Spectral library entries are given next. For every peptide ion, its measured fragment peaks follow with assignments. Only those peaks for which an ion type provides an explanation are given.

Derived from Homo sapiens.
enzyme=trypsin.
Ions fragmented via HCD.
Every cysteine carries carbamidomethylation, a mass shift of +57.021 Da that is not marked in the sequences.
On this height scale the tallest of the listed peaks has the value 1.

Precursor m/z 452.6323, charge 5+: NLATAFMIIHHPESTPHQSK
110.071[0.44] <Imm-H>
120.081[1.00] <Imm-F>
129.102[0.16] <y1-H2O>
173.092[0.29] <y3-NH3++>
191.118[0.30] <int(AF-CO)>
199.108[0.12] <int(TP)>
200.139[0.94] <a2>
219.113[0.18] <int(AF)>
227.102[0.11] <int(PE)>
228.134[0.33] <b2>
234.145[0.13] <y2>
235.120[0.15] <int(HP)>
251.121[0.28] <int(FM-CO)>
251.150[0.33] <int(IH)>
275.124[0.39] <int(HH)>
279.116[0.13] <int(FM)>
298.661[0.25] <y5++>
299.169[0.15] <b3>
337.501[0.25] <y9+++>
344.190[0.11] <y3-H2O>
362.203[0.14] <y3>
364.235[0.17] <int(IIH)>
382.208[0.13] <b4-H2O>
388.209[0.37] <int(IHH)>
428.874[0.31] <y11+++>
466.568[0.30] <y12+++>
499.261[0.14] <y4>
501.292[0.14] <int(IIHH)>
504.263[0.45] <y13+++>
505.748[0.51] <y9++>
547.943[0.28] <y14+++>
565.271[0.18] <y10-H2O++>
574.277[0.44] <y10++>
596.314[0.48] <y5>
596.964[0.24] <y15+++>
620.642[0.11] <y16+++>
620.977[0.16] <y16+++ isotope>
642.807[0.42] <y11++>
699.348[0.38] <y12++>
755.891[0.47] <y13++>
784.391[0.28] <y7>
821.409[0.31] <y14++>
895.434[0.13] <y8-H2O>
913.441[0.10] <y8>
1010.489[0.69] <y9>
1147.549[0.12] <y10>
Match probability: 99%

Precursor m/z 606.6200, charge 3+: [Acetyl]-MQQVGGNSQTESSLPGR
146.064[0.18] <a1>
174.059[0.27] <b1>
175.120[0.27] <y1>
183.114[0.04] <int(SL-H2O)>
201.124[0.03] <int(SL)>
231.099[0.05] <int(TE)>
232.141[0.04] <y2>
257.125[0.36] <int(QQ)>
302.118[0.47] <b2>
312.166[0.17] <y3-NH3>
329.195[1.00] <y3>
430.178[0.38] <b3>
442.278[0.17] <y4>
529.315[0.33] <y5>
600.616[0.04] <prec-H2O+++>
616.343[0.84] <y6>
745.388[0.43] <y7>
749.869[0.03] <y15-H2O++>
828.420[0.04] <y8-H2O>
846.436[0.51] <y8>
956.486[0.04] <y9-H2O>
957.475[0.04] <y9-NH3>
974.499[0.05] <y9>
1289.608[0.04] <y13>
Match probability: 90%

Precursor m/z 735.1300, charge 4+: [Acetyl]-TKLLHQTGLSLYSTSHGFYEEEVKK
110.072[0.31] <Imm-H>
120.081[0.07] <Imm-F>
129.102[1.00] <y1-H2O>
136.076[0.33] <Imm-Y>
147.113[0.19] <y1>
173.129[0.25] <int(LS-CO)>
201.124[0.16] <int(LS)>
275.208[0.24] <y2>
318.198[0.08] <b5++>
367.233[0.16] <b3-H2O>
382.225[0.20] <b6++>
385.243[0.09] <b3>
461.262[0.26] <b8++>
503.323[0.15] <y4>
552.316[0.30] <b10-H2O++>
561.318[0.23] <b10++>
632.358[0.09] <y5>
633.317[0.07] <y10++>
635.389[0.39] <b5>
726.373[0.09] <b19+++>
727.353[0.20] <y12++>
730.625[0.17] <prec-H2O++++>
730.884[0.46] <prec-NH3++++>
731.128[0.55] <prec-NH3++++ isotope>
770.872[0.38] <y13++>
814.064[0.35] <y21+++>
852.402[0.91] <y14++>
889.456[0.17] <y23+++>
889.789[0.35] <y23+++ isotope>
908.943[0.42] <y15++>
921.514[0.18] <b8>
924.466[0.20] <y7>
952.457[0.78] <y16++>
1009.002[0.18] <y17++>
1034.599[0.07] <b9>
1037.520[0.29] <y18++>
1088.039[0.43] <y19++>
1128.557[0.53] <y9>
1265.618[0.09] <y10>
1282.621[0.07] <b22++>
Match probability: 99%